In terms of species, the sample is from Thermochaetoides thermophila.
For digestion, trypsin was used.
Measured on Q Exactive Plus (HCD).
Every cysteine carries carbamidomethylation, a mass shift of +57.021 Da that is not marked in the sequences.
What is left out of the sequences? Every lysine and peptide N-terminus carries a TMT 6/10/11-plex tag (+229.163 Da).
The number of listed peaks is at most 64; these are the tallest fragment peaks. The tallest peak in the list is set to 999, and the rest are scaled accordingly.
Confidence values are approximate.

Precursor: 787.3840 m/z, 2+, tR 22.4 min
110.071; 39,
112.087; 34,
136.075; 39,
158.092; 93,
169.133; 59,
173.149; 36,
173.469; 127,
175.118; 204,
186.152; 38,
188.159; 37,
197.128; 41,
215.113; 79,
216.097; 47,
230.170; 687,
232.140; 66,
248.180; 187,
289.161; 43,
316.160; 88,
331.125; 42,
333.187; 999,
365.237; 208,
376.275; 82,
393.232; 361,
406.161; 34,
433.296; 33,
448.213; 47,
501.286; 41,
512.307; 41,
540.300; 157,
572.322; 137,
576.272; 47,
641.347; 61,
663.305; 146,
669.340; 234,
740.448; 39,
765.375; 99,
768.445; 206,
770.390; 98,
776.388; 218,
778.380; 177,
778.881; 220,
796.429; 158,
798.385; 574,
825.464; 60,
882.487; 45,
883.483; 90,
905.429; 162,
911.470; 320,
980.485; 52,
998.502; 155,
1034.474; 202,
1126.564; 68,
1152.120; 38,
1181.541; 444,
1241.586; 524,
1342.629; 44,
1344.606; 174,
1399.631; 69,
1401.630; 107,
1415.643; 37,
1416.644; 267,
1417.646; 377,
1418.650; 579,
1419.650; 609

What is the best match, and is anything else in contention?
YFEEISQDTGR 99%

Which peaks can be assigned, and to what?
imm(R-NH3) = 112.087; imm(Y) = 136.075; y1-NH3 = 158.092; y1 = 175.118; y2-NH3 = 215.113; internal SQ = 216.097; cleaved tag = 230.170; y2 = 232.140; y3-NH3 = 316.160; internal SQD = 331.125; y3 = 333.187; a1 = 365.237; b1 = 393.232; internal FEE = 406.161; y4 = 448.213; a2 = 512.307; b2 = 540.300; y5 = 576.272; a3 = 641.347; y6 = 663.305; b3 = 669.340; a4 = 770.390; y7 = 776.388; parent-H2O²⁺ = 778.380; parent-NH3²⁺ = 778.881; b4 = 798.385; y8 = 905.429; b5 = 911.470; b6-H2O = 980.485; b6 = 998.502; y9 = 1034.474; b7 = 1126.564; y10 = 1181.541; b8 = 1241.586; b9 = 1342.629

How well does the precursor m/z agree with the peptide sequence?
The calculated value is m/z 787.3884, and the resulting error is -5.6 ppm.